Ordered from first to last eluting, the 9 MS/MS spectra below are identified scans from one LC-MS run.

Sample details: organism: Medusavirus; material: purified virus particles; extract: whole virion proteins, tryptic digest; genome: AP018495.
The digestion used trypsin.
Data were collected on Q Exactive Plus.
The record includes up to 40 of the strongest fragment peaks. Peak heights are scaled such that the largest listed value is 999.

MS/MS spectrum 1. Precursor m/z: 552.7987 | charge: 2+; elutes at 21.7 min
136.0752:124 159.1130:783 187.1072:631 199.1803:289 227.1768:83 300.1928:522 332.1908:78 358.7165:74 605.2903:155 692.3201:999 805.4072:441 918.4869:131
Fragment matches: y4 at 332.1908, y7 +GES at 605.2903, y8 +S at 692.3201, y9 +I at 805.4072, y10 +I at 918.4869, b2 +SV at 187.1072, b3 +I at 300.1928, a2 at 159.1130, internal-II-CO at 199.1803, internal-II at 227.1768
Proposed sequence: SVIISGESGAGK 90%
Elemental formula: C46H81N13O18
Precursor mass error: +0.5 ppm
Bond coverage: 5 of 11

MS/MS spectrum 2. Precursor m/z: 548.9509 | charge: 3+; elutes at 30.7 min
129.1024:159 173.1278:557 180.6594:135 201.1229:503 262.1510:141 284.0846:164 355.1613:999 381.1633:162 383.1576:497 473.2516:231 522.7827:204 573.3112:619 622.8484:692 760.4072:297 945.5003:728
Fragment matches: y6 at 760.4072, y8 +GQ at 945.5003, y8++ at 473.2516, y9++ +V at 522.7827, y10++ +T at 573.3112, y11++ +V at 622.8484, y1-H2O at 129.1024, b3-H2O at 284.0846, b4-H2O at 383.1576, internal-VT-CO at 173.1278, internal-VT at 201.1229
Proposed sequence: EGDVVTVGQC(cam)RPLSK 90%
Elemental formula: C68H117N21O24S
Precursor mass error: +0.5 ppm
Bond coverage: 5 of 14

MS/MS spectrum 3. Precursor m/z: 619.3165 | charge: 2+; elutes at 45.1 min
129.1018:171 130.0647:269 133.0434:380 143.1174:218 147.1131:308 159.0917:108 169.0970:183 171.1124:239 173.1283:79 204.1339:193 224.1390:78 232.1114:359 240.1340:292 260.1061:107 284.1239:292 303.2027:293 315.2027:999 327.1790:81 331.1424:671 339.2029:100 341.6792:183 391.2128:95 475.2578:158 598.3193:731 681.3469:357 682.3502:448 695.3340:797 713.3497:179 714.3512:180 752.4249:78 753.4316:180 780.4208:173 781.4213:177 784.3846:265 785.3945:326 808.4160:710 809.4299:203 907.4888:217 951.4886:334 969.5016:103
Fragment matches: y1 +K at 147.1131, y2 +G at 204.1339, y3 +V at 303.2027, y7 at 695.3340, y8 +L at 808.4160, y9 +V at 907.4888, b2 +VA at 171.1124, b3 +C(cam) at 331.1424, y1-H2O at 129.1018, a2 at 143.1174, immonium C(cam) at 133.0434
Proposed sequence: VAC(cam)VLGYGDVGK 99%
Elemental formula: C54H88N14O17S
Precursor mass error: +1.0 ppm
Bond coverage: 7 of 11

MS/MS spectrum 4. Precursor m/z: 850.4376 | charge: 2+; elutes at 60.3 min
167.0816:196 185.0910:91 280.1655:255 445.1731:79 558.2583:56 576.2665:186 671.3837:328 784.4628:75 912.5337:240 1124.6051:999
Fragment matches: y6 at 671.3837, y7 +L at 784.4628, y9 +GA at 912.5337, y11 +PD at 1124.6051, b5 at 576.2665, b4-H2O at 445.1731, b5-H2O at 558.2583, internal-PS-H2O at 167.0816, internal-PS at 185.0910
Proposed sequence: YDPSLPDGALPSAQLR 90%
Elemental formula: C75H118N20O25
Precursor mass error: +1.7 ppm
Bond coverage: 4 of 15

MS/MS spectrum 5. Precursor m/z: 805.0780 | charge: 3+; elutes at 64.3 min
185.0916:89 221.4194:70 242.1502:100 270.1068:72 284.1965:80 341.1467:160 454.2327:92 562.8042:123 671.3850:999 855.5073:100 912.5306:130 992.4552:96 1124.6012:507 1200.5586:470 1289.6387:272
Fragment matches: y6 at 671.3850, y8 +AL at 855.5073, y9 +G at 912.5306, y11 +PD at 1124.6012, y11++ at 562.8042, b2 +SP at 185.0916, b8 at 992.4552, b11 +PSL at 1289.6387, internal-QL at 242.1502, internal-PDG at 270.1068, internal-PDGA at 341.1467, internal-PDGAL at 454.2327
Proposed sequence: SPWTNKYDPSLPDGALPSAQLR 90%
Elemental formula: C108H165N29O34
Precursor mass error: +2.0 ppm
Bond coverage: 6 of 21

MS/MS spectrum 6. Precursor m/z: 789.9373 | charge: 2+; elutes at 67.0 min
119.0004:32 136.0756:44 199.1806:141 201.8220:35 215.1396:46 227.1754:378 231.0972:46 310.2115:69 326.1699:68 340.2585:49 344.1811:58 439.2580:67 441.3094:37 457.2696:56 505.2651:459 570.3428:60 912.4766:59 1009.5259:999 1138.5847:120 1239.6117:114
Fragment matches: y8 at 912.4766, y9++ +P at 505.2651, y10 +E at 1138.5847, y11 +T at 1239.6117, b2 +IL at 227.1754, b3 +L at 340.2585, b4 +T at 441.3094, b5 +E at 570.3428, b9 at 1009.5259, a2 at 199.1806, internal-LT at 215.1396, internal-TE at 231.0972, internal-LTE-H2O at 326.1699, internal-LTE at 344.1811
Proposed sequence: ILLTEPPMNPLANR 90%
Elemental formula: C70H119N19O20S
Precursor mass error: +0.1 ppm
Bond coverage: 6 of 13

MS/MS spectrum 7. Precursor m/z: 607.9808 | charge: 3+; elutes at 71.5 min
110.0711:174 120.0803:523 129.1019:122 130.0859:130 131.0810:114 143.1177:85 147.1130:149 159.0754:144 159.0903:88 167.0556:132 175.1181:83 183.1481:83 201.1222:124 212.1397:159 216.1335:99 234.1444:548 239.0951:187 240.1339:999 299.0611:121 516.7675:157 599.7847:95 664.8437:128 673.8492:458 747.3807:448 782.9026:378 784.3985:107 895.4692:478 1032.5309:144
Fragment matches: y1 +K at 147.1130, y2 +S at 234.1444, y8 at 895.4692, y9 +H at 1032.5309, y9++ at 516.7675, y13++ at 673.8492, y14++ +F at 747.3807, y15++ +A at 782.9026, b2 +GT at 159.0754, y1-H2O at 129.1019, y1-NH3 at 130.0859, y2-H2O at 216.1335, y13-H2O++ at 664.8437, b3-H2O at 240.1339, a2 at 131.0810, internal-TV at 201.1222, immonium H at 110.0711, immonium F at 120.0803, immonium W at 159.0903
Proposed sequence: GTVAFGSGLHGWGFTLSK 90%
Elemental formula: C85H124N22O23
Precursor mass error: -0.2 ppm
Bond coverage: 8 of 17

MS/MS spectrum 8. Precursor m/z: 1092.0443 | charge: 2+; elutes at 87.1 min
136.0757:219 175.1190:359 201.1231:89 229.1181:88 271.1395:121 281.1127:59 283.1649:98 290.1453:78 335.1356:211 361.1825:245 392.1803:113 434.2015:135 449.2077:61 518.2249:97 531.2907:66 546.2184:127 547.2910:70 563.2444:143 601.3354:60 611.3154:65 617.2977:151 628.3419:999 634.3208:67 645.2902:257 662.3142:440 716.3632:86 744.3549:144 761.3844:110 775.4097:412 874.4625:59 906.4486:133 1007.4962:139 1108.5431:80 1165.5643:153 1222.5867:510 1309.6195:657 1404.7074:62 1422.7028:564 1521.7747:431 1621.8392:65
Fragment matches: y1 +R at 175.1190, y2 +D at 290.1453, y3 +A at 361.1825, y5 +GI at 531.2907, y6 +P at 628.3419, y7 +F at 775.4097, y8 +M at 906.4486, y9 +T at 1007.4962, y10 +T at 1108.5431, y11 +G at 1165.5643, y12 +G at 1222.5867, y13 +S at 1309.6195, y14 +L at 1422.7028, y15 +V at 1521.7747, b2 +DL at 229.1181, b3 +Y at 392.1803, b5 +GN at 563.2444, b6 +V at 662.3142, b7 +V at 761.3844, b8 +L at 874.4625, y6-NH3 at 611.3154, b5-NH3 at 546.2184, b6-NH3 at 645.2902, b7-NH3 at 744.3549, a2 at 201.1231, a6 at 634.3208, internal-GNV at 271.1395, internal-YGN at 335.1356, internal-YGNV at 434.2015, immonium Y at 136.0757
Proposed sequence: DLYGNVVLSGGTTMFPGIADR 99%
Elemental formula: C96H151N25O31S
Precursor mass error: +0.5 ppm
Bond coverage: 17 of 20

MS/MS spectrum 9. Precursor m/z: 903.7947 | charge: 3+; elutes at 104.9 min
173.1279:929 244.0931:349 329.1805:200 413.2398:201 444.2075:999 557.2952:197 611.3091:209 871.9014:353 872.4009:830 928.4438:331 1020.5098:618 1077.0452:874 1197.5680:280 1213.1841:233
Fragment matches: y10 at 1197.5680, y15++ at 871.9014, y16++ +L at 928.4438, y18++ +AI at 1020.5098, y19++ +I at 1077.0452, b3 +SLQ at 329.1805, b4 +D at 444.2075, b5 +I at 557.2952, a2 at 173.1279, internal-QD at 244.0931, internal-DIIA at 413.2398
Proposed sequence: SLQDIIAILGMDELSEEDKATVYR 90%
Elemental formula: C117H193N29O42S
Precursor mass error: +1.6 ppm
Bond coverage: 7 of 23